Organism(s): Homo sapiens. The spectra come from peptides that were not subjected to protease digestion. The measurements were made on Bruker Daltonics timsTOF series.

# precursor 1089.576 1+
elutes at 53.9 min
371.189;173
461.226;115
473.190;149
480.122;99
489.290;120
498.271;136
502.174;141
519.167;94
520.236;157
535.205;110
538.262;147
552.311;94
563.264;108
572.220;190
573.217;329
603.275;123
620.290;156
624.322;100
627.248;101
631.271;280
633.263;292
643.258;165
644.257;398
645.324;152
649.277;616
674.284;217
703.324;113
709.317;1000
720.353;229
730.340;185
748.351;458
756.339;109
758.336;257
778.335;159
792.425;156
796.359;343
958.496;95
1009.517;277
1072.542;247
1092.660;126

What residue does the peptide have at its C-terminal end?
Residue: leucine or isoleucine (L/I).

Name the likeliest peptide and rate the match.
DYLQEVPIL (95%)

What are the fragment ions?
371.189 LQE internal; 520.236 b4; 631.271 b5-H2O; 649.277 b5; 720.353 a6; 730.340 b6-H2O; 748.351 b6; 958.496 b8; 1072.542 p-NH3

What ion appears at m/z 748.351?
What appears at m/z 748.351 is b6, namely the first 6 residues (DYLQEV), charge 1+.